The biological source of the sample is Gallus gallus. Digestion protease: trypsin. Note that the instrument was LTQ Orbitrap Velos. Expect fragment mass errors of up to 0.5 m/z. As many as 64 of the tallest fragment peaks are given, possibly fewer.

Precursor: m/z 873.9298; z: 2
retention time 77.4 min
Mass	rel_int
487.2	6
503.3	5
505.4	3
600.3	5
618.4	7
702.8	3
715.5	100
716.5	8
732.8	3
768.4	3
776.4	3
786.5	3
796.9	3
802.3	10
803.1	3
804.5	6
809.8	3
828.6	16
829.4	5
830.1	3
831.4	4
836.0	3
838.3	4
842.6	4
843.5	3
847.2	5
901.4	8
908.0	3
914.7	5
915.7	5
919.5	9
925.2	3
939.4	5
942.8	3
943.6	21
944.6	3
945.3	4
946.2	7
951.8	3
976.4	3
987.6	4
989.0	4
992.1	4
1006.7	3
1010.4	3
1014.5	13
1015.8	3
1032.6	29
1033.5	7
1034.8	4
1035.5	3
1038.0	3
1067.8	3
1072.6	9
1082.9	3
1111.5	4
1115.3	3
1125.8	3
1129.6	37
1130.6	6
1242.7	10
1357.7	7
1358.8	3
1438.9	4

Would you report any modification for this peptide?
No reportable modification.

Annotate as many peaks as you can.
y4+: 503.3
y6+: 715.5
y7+: 828.6
y8+: 943.6
y9+: 1072.6
y10+: 1129.6
y11+: 1242.7
y12+: 1357.7
b4+: 505.4
b7+: 804.5
b8+: 919.5
b9+: 1032.6
b7-H2O+: 786.5
b8-H2O+: 901.4
b9-H2O+: 1014.5
y6+ 13C: 716.5
y7+ 13C: 829.4
y8+ 13C: 944.6
b9+ 13C: 1033.5
y10+ 13C: 1130.6
y12+ 13C: 1358.8

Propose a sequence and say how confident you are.
EFLDLGEDIPDSQLR
Match confidence: almost certain, 99%